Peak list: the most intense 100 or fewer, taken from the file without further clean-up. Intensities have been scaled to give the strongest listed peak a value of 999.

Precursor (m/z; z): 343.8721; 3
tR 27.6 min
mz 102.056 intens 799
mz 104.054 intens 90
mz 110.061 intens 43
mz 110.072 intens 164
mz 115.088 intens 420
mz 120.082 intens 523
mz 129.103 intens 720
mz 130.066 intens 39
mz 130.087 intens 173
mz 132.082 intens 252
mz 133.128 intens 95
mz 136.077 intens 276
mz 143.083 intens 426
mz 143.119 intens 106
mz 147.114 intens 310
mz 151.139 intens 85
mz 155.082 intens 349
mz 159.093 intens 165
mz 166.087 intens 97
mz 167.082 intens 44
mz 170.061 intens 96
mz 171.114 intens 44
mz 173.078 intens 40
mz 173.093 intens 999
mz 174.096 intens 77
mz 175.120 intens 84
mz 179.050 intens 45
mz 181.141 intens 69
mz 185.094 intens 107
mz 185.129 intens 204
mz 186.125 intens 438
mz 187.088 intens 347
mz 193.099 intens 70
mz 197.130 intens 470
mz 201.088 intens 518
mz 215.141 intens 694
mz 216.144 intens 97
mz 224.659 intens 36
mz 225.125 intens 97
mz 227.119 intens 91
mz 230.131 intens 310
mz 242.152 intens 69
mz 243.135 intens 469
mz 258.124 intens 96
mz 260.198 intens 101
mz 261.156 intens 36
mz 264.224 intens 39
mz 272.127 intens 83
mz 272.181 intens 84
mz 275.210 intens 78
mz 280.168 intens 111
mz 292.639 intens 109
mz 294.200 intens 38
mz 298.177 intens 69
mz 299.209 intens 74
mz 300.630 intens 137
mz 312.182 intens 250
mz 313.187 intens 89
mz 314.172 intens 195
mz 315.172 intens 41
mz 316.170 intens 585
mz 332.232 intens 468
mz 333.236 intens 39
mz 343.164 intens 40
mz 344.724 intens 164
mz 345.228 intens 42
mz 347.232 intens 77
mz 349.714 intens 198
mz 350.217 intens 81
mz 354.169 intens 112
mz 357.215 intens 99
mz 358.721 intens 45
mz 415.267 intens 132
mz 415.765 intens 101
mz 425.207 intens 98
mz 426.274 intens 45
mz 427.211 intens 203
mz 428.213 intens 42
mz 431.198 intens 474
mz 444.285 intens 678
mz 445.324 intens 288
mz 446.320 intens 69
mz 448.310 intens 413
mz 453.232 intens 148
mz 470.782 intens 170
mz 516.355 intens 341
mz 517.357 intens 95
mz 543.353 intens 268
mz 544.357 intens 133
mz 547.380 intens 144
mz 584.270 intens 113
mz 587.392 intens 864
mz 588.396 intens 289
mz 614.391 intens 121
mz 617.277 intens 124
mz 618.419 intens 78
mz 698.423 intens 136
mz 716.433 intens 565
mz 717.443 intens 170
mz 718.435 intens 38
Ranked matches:
#1 AELEAALGKK (almost certain, 99%)
Modified residues: none; Bonds covered: 7 of 9; Taxon: Homo sapiens; Order not shown by the fragments: A1-E2, A6-L7
Matched peaks:
  102.06 imm(E)
  129.10 y(1)-H2O
  130.09 y(1)-NH3
  147.11 y(1)
  173.09 a(2)
  174.10 a(2) M+1
  201.09 b(2)
  242.15 int(ALG)
  272.13 int(EAA)
  275.21 y(2)
  294.20 y(6)^2
  299.21 int(LGK)
  313.19 int(AALG)
  314.17 b(3)
  332.23 y(3)
  333.24 y(3) M+1
  349.71 y(7)-H2O^2
  350.22 y(7)-H2O^2 M+1
  358.72 y(7)^2
  415.27 y(8)^2
  415.77 y(8)^2 M+1
  425.21 b(4)-H2O
  470.78 y(9)-H2O^2
  516.36 y(5)
  517.36 y(5) M+1
  587.39 y(6)
  588.40 y(6) M+1
  698.42 y(7)-H2O
  716.43 y(7)
  717.44 y(7) M+1

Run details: Sampled organism(s): Homo sapiens. The study asks which proteins lenalidomide targets for ubiquitination and degradation in myeloid cells relevant to del(5q) myelodysplastic syndrome. Triplex SILAC-labelled cells treated with DMSO or lenalidomide at several doses were mixed and analysed both after diGly (K-ε-GG) ubiquitin remnant enrichment and at the whole proteome level, each with two label-swapped replicates and basic reversed-phase fractionation. Sample conditions: extract: whole proteome; method: triplex SILAC (light/medium/heavy), basic reversed-phase fractionation, Q Exactive; silac mix: light DMSO, medium lenalidomide 1 uM, heavy lenalidomide 10 uM; fraction: 17. Peptides were generated by digestion with trypsin. For these spectra the fragmentation method was HCD.